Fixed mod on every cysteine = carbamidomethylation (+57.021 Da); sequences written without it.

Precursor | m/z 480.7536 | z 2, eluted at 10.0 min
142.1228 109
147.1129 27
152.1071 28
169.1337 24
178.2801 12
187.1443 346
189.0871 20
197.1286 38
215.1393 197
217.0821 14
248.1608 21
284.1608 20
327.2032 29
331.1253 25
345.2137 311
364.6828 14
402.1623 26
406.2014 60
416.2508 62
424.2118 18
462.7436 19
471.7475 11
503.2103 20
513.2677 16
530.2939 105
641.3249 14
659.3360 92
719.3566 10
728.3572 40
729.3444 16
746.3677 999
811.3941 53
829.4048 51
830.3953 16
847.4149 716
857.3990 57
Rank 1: ITSENAPTK
Conf.: 99%
Mods: none
Formula: C40H69N11O16
Monoisotopic mass: 959.4924 Da
Precursor error: +0.3 ppm
Intensity explained: 89%
Backbone bonds with an ion: 8 of 8
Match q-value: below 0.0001
Protein match: Pleckstrin homology domain-containing family A member 5 (PLEKHA5, Q9HAU0)
Location: 280-288
Taxon: Homo sapiens
Neutral mass: 959.493 Da
Peak assignments:
142.1228 109 ?
147.1129 27 y1
152.1071 28 ?
169.1337 24 ?
178.2801 12 ?
187.1443 346 a2
189.0871 20 internal TS
197.1286 38 b2-18
215.1393 197 b2
217.0821 14 internal SE
248.1608 21 y2
284.1608 20 b3-18
327.2032 29 y3-18
331.1253 25 internal SEN
345.2137 311 y3
364.6828 14 y7-18^2+
402.1623 26 internal SENA
406.2014 60 ?
416.2508 62 y4
424.2118 18 y8^2+
462.7436 19 ?
471.7475 11 precursor-18^2+
503.2103 20 ?
513.2677 16 y5-17
530.2939 105 y5
641.3249 14 y6-18
659.3360 92 y6
719.3566 10 ?
728.3572 40 y7-18
729.3444 16 y7-17
746.3677 999 y7
811.3941 53 ?
829.4048 51 y8-18
830.3953 16 y8-17
847.4149 716 y8
857.3990 57 ?

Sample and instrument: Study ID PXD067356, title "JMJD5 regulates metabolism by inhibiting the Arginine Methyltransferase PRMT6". The study covers Homo sapiens and Mus musculus. The sample: genotype: JMJD5 catalytically dead mutant. The protein sample was treated with trypsin for digestion. These are HCD spectra acquired on Orbitrap Fusion Lumos.